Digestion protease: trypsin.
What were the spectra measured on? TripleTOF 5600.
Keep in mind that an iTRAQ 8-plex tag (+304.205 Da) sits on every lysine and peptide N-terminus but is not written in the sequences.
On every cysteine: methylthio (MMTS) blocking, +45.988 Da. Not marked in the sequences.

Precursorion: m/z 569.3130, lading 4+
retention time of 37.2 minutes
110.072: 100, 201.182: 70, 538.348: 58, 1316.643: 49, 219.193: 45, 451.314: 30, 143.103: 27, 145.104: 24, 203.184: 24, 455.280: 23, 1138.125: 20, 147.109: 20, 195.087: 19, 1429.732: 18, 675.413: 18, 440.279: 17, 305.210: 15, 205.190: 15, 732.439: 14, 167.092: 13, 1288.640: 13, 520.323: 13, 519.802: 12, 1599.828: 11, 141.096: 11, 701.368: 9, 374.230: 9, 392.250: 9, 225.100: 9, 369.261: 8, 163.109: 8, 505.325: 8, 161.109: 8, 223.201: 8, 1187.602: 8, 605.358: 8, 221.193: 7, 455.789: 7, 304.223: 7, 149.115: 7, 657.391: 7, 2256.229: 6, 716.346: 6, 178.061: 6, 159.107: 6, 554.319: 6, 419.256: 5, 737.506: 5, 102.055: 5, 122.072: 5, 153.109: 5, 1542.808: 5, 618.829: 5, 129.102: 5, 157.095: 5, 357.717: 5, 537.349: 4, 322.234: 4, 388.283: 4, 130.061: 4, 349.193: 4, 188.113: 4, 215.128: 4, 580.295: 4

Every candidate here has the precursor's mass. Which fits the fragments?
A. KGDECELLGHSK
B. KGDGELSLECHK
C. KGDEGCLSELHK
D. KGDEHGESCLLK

Option A: KGDECELLGHSK. Count of matched b and y ions: 14 for A, 4 for B, 6 for C and 6 for D.

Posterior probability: 0.99
Fragment ions:
102.055: imm. E
110.072: imm. H
167.092: int. GH-CO
195.087: int. GH
305.210: cleaved tag
357.717: y4-H2O^2+
369.261: b1^2+
451.314: y1
455.280: b3^2+
519.802: b4^2+
538.348: y2
618.829: y8^2+
657.391: y3-H2O
675.413: y3
732.439: y4
737.506: b1
1187.602: b5
1288.640: a6
1316.643: b6
1429.732: b7
1542.808: b8
1599.828: b9